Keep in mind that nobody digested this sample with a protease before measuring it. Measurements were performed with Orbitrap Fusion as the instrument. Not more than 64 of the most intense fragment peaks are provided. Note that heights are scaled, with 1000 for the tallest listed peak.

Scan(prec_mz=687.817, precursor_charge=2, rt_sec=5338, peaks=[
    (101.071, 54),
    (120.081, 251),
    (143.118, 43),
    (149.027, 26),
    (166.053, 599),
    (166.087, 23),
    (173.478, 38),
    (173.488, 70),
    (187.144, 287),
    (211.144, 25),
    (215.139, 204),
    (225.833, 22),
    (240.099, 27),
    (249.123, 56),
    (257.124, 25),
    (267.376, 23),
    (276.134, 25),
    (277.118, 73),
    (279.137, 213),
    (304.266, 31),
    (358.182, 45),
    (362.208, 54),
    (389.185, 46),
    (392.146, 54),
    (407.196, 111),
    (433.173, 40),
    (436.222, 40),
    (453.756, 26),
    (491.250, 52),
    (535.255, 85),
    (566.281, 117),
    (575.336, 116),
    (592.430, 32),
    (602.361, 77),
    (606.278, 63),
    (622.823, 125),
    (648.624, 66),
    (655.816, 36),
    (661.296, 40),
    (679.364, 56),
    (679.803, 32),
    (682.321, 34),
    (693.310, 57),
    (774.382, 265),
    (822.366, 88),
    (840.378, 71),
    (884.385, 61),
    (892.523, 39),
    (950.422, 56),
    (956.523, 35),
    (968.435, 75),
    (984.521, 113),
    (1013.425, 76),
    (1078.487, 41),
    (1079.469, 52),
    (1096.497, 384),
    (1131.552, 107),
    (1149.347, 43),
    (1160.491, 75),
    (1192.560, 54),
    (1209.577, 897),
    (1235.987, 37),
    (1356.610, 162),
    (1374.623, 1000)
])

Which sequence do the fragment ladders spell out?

Precursor: m/z 687.817; charge: 2+; neutral mass: 1373.619 Da.

For the y series, read from the C-terminus and start from water plus a proton (19.018):
y1 166.053: +147.035 = M(+15.99)
y2 279.137: +113.084 = L/I
y3 407.196: +128.059 = Q
y4 535.255: +128.059 = Q
y5 682.321: +147.066 = F
y7 884.385: +202.064 = a gap that could be A + M, or C + V, or D + S
y8 1013.425: +129.040 = E
y9 1160.491: +147.066 = F
From the last y ion up to MH+: 214.14 = a gap that could be L/I + T

The b ions, taken from the N-terminus, build up from a proton (1.007):
b2 215.139: +214.132 = a gap that could be L/I + T
b3 362.208: +147.069 = F
b4 491.250: +129.042 = E
b5 606.278: +115.028 = D
b6 693.310: +87.032 = S
b7 840.378: +147.068 = F
b8 968.435: +128.057 = Q
b9 1096.497: +128.062 = Q
b10 1209.577: +113.080 = L/I
Step from the last b ion to MH+ less water: 147.04 = M(+15.99)

The steps fix <214.132>FEDSFQQLM(ox), where a mass stands for residues that they leave open. Any L could be I.

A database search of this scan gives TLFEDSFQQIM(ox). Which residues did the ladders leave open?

214.132: TL, 214.132 by calculation
The whole peptide comes to 1373.617 Da, against 1373.619 measured.

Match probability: 0.99
Peak assignments: parent = 1374.623; b10 = 1209.577; y1 = 166.053; b9 = 1096.497; a2 = 187.144; imm F = 120.081; y2 = 279.137; b2 = 215.139; y3 = 407.196; b7-H2O = 822.366; y4 = 535.255; y8 = 1013.425; y9 = 1160.491; b8 = 968.435; FE internal = 277.118; b7 = 840.378; b5 = 606.278; y7 = 884.385; b6 = 693.310; b8-H2O = 950.422; FE-CO internal = 249.123; FED internal = 392.146; imm Q = 101.071; b3 = 362.208; b10-NH3 = 1192.560; b4 = 491.250; b9-NH3 = 1079.469; y3-H2O = 389.185; b9-H2O = 1078.487; parent-CH4SO²⁺ = 655.816; y5 = 682.321; QQ internal = 257.124; FQ internal = 276.134